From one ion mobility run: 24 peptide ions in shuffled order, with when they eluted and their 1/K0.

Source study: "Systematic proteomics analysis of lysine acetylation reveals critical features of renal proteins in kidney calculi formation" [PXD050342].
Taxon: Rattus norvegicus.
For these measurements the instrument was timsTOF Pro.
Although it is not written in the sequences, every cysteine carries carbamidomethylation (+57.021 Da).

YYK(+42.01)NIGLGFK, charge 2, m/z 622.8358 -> 1/K0 0.946, RT 38.7 min
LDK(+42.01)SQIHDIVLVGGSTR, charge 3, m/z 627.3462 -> 1/K0 0.899, RT 39.6 min
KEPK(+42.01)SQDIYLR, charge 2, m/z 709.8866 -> 1/K0 1.016, RT 17.4 min
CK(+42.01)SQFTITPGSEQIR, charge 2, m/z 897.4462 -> 1/K0 1.114, RT 31.4 min
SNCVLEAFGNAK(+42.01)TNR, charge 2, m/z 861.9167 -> 1/K0 1.153, RT 36.4 min
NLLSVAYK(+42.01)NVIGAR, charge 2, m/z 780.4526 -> 1/K0 1.121, RT 51.2 min
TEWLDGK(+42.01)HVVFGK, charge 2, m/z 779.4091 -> 1/K0 1.038, RT 39.2 min
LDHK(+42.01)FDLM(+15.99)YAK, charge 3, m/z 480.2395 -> 1/K0 0.798, RT 28.4 min
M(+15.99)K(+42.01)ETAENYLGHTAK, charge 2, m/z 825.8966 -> 1/K0 1.146, RT 15.5 min
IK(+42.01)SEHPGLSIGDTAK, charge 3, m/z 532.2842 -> 1/K0 0.852, RT 19.3 min
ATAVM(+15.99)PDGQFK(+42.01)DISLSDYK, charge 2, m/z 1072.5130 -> 1/K0 1.228, RT 41.2 min
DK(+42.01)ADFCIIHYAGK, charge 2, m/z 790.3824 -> 1/K0 1.073, RT 36.5 min
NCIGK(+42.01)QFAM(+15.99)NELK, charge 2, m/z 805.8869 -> 1/K0 1.072, RT 30.3 min
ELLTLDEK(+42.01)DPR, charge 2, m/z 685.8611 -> 1/K0 1.006, RT 34.1 min
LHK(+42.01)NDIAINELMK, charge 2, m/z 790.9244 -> 1/K0 1.073, RT 35.7 min
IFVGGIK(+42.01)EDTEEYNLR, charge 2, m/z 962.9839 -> 1/K0 1.174, RT 42.5 min
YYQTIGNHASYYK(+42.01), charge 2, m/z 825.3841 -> 1/K0 1.077, RT 24.9 min
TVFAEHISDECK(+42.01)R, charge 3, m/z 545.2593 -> 1/K0 0.831, RT 19.7 min
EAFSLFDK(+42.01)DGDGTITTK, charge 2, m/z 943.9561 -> 1/K0 1.158, RT 46.5 min
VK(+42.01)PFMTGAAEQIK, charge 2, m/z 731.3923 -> 1/K0 1.052, RT 34.8 min
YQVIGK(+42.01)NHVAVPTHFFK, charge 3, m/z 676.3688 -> 1/K0 0.954, RT 35.6 min
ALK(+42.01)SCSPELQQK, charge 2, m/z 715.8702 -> 1/K0 1.008, RT 16.3 min
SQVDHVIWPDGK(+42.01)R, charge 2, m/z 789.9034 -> 1/K0 1.054, RT 27.5 min
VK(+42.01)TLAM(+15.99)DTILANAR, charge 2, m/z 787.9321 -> 1/K0 1.069, RT 36.1 min